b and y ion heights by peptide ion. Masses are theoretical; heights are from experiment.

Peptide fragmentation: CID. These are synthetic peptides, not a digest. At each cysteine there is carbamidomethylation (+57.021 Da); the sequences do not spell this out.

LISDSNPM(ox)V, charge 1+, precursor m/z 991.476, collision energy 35
362.174 / 1.000 y3
429.234 / 0.030 b4
476.217 / 0.080 y4
563.249 / 0.050 y5
630.309 / 0.380 b6
678.276 / 0.040 y6
727.362 / 0.040 b7
765.308 / 0.340 y7
874.398 / 0.270 b8

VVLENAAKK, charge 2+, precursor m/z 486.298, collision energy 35
147.113 / 0.040 y1
199.144 / 0.260 b2
266.166 / 0.030 y5²⁺
275.208 / 0.030 y2
312.228 / 0.050 b3
346.245 / 0.040 y3
387.229 / 0.640 y7²⁺
413.245 / 0.070 b8²⁺
417.282 / 0.050 y4
436.764 / 0.310 y8²⁺
441.271 / 0.100 b4
531.325 / 0.190 y5
555.314 / 0.010 b5
626.351 / 0.030 b6
660.367 / 0.250 y6
697.388 / 0.050 b7
773.452 / 1.000 y7
825.483 / 0.060 b8
872.520 / 0.030 y8

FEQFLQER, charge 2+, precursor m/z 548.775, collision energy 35
175.119 / 0.070 y1
277.118 / 0.490 b2
304.162 / 0.260 y2
405.177 / 0.370 b3
410.719 / 0.330 y6²⁺
432.220 / 0.590 y3
475.241 / 0.060 y7²⁺
545.304 / 0.030 y4
665.329 / 0.250 b5
692.373 / 0.830 y5
793.388 / 0.090 b6
820.431 / 1.000 y6
922.430 / 0.050 b7
949.474 / 0.040 y7

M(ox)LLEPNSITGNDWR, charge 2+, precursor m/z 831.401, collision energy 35
261.127 / 0.070 b2
361.198 / 0.110 y2
374.211 / 0.200 b3
476.225 / 0.040 y3
503.253 / 0.300 b4
580.278 / 0.060 y10²⁺
590.268 / 0.030 y4
644.799 / 0.020 y11²⁺
647.290 / 0.110 y5
701.341 / 0.050 y12²⁺
714.349 / 0.040 b6
748.337 / 0.270 y6
757.884 / 0.020 y13²⁺
801.381 / 0.050 b7
861.421 / 0.040 y7
914.465 / 0.120 b8
948.453 / 0.050 y8
1015.513 / 0.050 b9
1062.496 / 0.020 y9
1072.534 / 0.020 b10
1159.549 / 1.000 y10
1186.577 / 0.030 b11
1288.592 / 0.270 y11
1301.604 / 0.120 b12
1401.676 / 0.070 y12
1487.683 / 0.010 b13

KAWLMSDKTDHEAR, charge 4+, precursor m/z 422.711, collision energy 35
175.119 / 0.059 y1
200.139 / 0.020 b2
246.156 / 0.177 y2
256.632 / 0.157 y4²⁺
286.147 / 0.078 y7³⁺
324.490 / 0.020 y8³⁺
353.500 / 0.118 y9³⁺
354.520 / 0.020 b9³⁺
364.670 / 0.078 y6²⁺
375.199 / 0.216 y3
386.219 / 0.039 b3
397.180 / 0.098 y10³⁺
416.705 / 0.137 b7²⁺
428.717 / 0.118 y7²⁺
434.875 / 0.039 y11³⁺
438.548 / 0.098 b11³⁺
481.563 / 0.078 b12³⁺
486.231 / 0.137 y8²⁺
496.902 / 0.314 y12³⁺
499.303 / 0.294 b4
505.242 / 0.059 b13³⁺
512.258 / 0.098 y4
520.581 / 1.000 y13³⁺
529.747 / 0.647 y9²⁺
588.790 / 0.157 b10²⁺
595.267 / 0.216 y10²⁺
627.284 / 0.020 y5
630.343 / 0.039 b5
651.809 / 0.353 y11²⁺
657.319 / 0.039 b11²⁺
717.375 / 0.039 b6
728.332 / 0.039 y6

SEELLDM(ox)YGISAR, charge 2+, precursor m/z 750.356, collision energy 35
217.082 / 0.030 b2
246.156 / 0.060 y2
333.188 / 0.690 y3
346.124 / 0.160 b3
407.200 / 0.020 y7²⁺
446.272 / 0.200 y4
459.209 / 0.210 b4
503.294 / 0.450 y5
521.255 / 0.020 y9²⁺
572.293 / 0.250 b5
577.797 / 0.070 y10²⁺
642.319 / 0.240 y11²⁺
666.357 / 0.330 y6
687.320 / 0.110 b6
706.840 / 0.020 y12²⁺
813.392 / 0.230 y7
834.355 / 0.130 b7
928.419 / 1.000 y8
997.418 / 0.230 b8
1041.503 / 0.460 y9
1054.440 / 0.140 b9
1154.587 / 0.200 y10
1167.524 / 0.550 b10
1254.556 / 0.090 b11
1283.630 / 0.030 y11
1325.593 / 0.040 b12

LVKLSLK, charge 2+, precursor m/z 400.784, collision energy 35
147.113 / 0.040 y1
213.160 / 0.160 b2
260.197 / 0.010 y2
294.708 / 0.100 y5²⁺
344.242 / 0.070 y6²⁺
347.229 / 0.050 y3
454.339 / 0.030 b4
460.313 / 0.180 y4
541.371 / 0.020 b5
588.408 / 1.000 y5
654.455 / 0.100 b6
687.476 / 0.110 y6